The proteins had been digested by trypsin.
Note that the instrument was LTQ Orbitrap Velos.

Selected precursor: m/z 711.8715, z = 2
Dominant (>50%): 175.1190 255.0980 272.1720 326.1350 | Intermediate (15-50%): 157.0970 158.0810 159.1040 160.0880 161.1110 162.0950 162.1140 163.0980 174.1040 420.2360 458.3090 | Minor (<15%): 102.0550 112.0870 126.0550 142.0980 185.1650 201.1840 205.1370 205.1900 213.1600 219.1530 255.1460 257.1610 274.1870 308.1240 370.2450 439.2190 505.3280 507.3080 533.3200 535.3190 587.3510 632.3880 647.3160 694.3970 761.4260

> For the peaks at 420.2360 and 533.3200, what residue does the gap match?
That is a gap of 113.0840, so it matches leucine or isoleucine (L/I) (residue mass 113.0841).

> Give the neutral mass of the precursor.
The neutral mass is 1421.728 Da, from (m/z − 1.00728) × 2.

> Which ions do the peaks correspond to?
[(272.1720, "y2"), (175.1190, "y1"), (420.2360, "b1"), (533.3200, "b2"), (255.1460, "y2-17"), (102.0550, "Imm-E"), (632.3880, "b3"), (761.4260, "b4"), (505.3280, "a2"), (112.0870, "Imm-R-17")]

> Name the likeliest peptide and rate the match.
[iTRAQ8plex]-DIVESSTDPR (99%)